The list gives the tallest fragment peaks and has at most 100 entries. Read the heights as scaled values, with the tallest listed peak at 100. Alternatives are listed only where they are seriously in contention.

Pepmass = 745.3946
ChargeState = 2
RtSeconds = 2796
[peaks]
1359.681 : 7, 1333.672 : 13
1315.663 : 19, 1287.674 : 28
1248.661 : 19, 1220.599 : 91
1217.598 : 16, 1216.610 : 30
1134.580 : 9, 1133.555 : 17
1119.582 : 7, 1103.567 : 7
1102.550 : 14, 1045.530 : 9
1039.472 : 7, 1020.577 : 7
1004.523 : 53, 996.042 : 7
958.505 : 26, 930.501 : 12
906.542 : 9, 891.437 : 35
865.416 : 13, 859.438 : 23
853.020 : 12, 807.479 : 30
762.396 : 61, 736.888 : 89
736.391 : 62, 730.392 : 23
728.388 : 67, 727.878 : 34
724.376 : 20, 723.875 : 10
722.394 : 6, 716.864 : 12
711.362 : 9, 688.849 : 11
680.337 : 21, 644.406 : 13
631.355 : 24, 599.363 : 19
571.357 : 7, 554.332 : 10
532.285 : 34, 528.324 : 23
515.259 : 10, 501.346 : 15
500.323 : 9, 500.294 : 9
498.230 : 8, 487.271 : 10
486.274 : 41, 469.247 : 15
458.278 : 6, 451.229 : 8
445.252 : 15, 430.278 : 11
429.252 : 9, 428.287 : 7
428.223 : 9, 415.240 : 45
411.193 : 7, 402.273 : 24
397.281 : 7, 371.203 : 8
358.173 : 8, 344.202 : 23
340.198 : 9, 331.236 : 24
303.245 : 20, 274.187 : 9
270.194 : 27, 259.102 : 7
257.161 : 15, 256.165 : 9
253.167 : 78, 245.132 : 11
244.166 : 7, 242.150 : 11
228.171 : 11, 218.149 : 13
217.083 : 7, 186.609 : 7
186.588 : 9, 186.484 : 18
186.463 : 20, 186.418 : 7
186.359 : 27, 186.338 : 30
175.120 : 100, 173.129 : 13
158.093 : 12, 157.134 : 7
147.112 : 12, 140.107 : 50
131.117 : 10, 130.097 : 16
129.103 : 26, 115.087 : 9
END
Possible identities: {"LRSELEMVSGNVR": "confident, 99%"}
Modifications: none
Elemental formula: C61H108N20O21S
Theoretical neutral mass: 1488.7719 Da
Precursor mass error: +1.9 ppm
Bond coverage: 12 of 12
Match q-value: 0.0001
From protein: Target of Myb1 membrane trafficking protein (TOM1, O60784)
Ions assigned: 158.093 y1-17, 175.120 y1, 217.083 int(SE), 253.167 b2-17, 257.161 y2-17, 259.102 int(SGN), 270.194 b2, 274.187 y2, 340.198 b3-17, 358.173 int(VSGN), 371.203 y3-17, 428.223 y4-17, 445.252 y4, 469.247 b4-17, 486.274 b4, 515.259 y5-17, 532.285 y5, 631.355 y6, 680.337 y12-17(2+), 688.849 y12(2+), 711.362 b6-17, 728.388 b6, 736.391 precursor-18(2+), 736.888 precursor-17(2+), 762.396 y7, 859.438 b7, 891.437 y8, 958.505 b8, 1004.523 y9, 1045.530 b9, 1102.550 b10, 1133.555 y10, 1216.610 b11, 1220.599 y11, 1287.674 a12, 1315.663 b12, 1359.681 y12-17

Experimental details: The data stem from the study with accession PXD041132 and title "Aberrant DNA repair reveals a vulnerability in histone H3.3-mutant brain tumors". Organism: Homo sapiens. Sample details: strain: U2OS; material: cells (histone gel bands from total extract). Proteolytic enzyme: trypsin. Instrument: Q Exactive HF, HCD.